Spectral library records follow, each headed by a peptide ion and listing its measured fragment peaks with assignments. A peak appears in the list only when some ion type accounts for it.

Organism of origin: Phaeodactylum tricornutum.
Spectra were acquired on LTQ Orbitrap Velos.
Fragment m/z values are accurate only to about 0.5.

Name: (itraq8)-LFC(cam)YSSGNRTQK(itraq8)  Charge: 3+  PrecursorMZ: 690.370
136.08|100 "imm Y"
451.31|76 "y1"
452.32|11 "y1 13C"
561.37|9 "y2-H2O"
562.35|40 "y2-NH3"
579.38|55 "y2"
680.43|15 "y3"
752.93|18 "y10++"
818.47|12 "y4-H2O"
836.44|67 "y4"
837.45|28 "y4 13C"
1007.51|18 "y6"
Confidence: near certain, 98%

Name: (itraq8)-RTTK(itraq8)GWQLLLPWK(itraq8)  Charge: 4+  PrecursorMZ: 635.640
159.10|12 "imm W"
226.12|9 "y1++"
323.18|23 "b3-H2O++"
451.31|36 "y1"
480.73|51 "y5++"
562.31|14 "b2"
602.98|40 "b10+++"
645.34|21 "b3-H2O"
663.36|16 "b3"
734.40|73 "y3"
847.48|25 "y4"
960.45|100 "y5"
961.46|19 "y5 13C"
1073.54|26 "y6"
Confidence: near certain, 99%

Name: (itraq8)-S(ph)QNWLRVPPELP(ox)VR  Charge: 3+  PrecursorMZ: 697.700
370.14|14 "y3-NH3"
387.16|3 "y3"
472.25|5 "b1"
483.22|7 "y4-NH3"
500.25|6 "y4"
582.29|2 "b2-H2O"
689.34|2 "y11++"
692.02|2 "precursor-H2O+++"
746.89|44 "y12++"
747.39|33 "b10-H3PO4++"
796.42|100 "b10++"
801.41|4 "y13-H2O++"
823.44|2 "y7"
852.96|30 "b11++"
910.49|14 "b13-H3PO4++"
922.51|4 "y8"
995.49|4 "b5-H2O"
Confidence: near certain, 99%